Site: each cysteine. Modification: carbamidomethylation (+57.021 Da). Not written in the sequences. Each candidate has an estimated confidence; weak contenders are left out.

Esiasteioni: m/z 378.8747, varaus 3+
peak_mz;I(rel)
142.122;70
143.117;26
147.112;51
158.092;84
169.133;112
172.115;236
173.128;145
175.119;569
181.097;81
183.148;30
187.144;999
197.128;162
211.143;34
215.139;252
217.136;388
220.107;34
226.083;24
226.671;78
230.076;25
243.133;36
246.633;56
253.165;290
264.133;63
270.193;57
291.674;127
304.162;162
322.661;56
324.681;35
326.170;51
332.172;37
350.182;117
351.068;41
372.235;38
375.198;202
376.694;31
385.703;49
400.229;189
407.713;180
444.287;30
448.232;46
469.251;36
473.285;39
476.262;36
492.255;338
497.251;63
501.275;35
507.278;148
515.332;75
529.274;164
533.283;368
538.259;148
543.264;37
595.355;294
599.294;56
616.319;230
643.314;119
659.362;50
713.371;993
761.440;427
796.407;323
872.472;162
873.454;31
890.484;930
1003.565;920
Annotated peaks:
890.484	y7
1003.565	y8
175.119	y1
761.440	y6
217.136	a2
492.255	y4
872.472	y7-H2O
158.092	y1-NH3
246.633	y4(2+)
469.251	b4-H2O
324.681	y5(2+)
873.454	y7-NH3
Proposed peptide: MIELRPGYR
Probability correct: 0.99
PTMs: none
Chemical formula: C50H83N15O13S
Theoretical neutral mass: 1133.6015 Da
Source protein: Ras-related protein rab-39 (rab-39, Q18969)
Protein positions: 58-66
Species: Caenorhabditis elegans
Precursor neutral mass: 1133.602 Da
Order not fixed by the main ion series: P6-Y8

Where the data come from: Sample organism: Caenorhabditis elegans. Conditions of this sample: material: whole worm lysate, RNA bait pulldown; time: gravid adult; medium: NGM plates with E. coli HB101. The peptides come from proteins digested with trypsin. Instrument of acquisition: Q Exactive. Processing: isotope clusters collapsed and converted to charge 1; other peaks left as measured.